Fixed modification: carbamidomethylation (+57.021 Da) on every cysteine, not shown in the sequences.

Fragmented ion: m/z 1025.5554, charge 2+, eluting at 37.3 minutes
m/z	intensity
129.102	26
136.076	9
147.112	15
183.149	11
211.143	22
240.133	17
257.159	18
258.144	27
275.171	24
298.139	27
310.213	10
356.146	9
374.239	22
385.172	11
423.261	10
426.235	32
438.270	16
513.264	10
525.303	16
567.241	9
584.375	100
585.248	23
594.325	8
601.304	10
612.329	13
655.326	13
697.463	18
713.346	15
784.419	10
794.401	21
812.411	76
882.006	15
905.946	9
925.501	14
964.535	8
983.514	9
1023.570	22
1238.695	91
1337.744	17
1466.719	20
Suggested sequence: AESPAEKVPEESVLPLVQK
Probability correct: 0.99
Molecular formula: C91H152N22O31 | Precursor mass error: -1.5 ppm | Share of listed intensity explained: 85% | Bonds covered: 11 of 18 | Organism: Homo sapiens
What each peak is:
- 147.112: y1+
- 275.171: y2+
- 374.239: y3+
- 584.375: y5+
- 697.463: y6+
- 1238.695: y11+
- 1337.744: y12+
- 882.006: y16++
- 925.501: y17++
- 385.172: b4+
- 585.248: b6+
- 713.346: b7+
- 812.411: b8+
- 1466.719: b14+
- 129.102: y1-H2O+
- 257.159: y2-H2O+
- 258.144: y2-NH3+
- 567.241: b6-H2O+
- 794.401: b8-H2O+
- 784.419: a8+
- 183.149: LP-CO internal
- 211.143: LP internal
- 298.139: PAE internal
- 310.213: VLP internal
- 356.146: PEE internal
- 426.235: PAEK internal
- 438.270: PLVQ internal
- 525.303: PAEKV internal
- 655.326: PEESVL internal

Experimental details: Species: Homo sapiens. Conditions of this sample: run type: fraction series; strain: HCCLM3; material: cells; health: hepatocellular carcinoma; method: Q Exactive, data-dependent LC-MS/MS. Precursor fragmentation: HCD.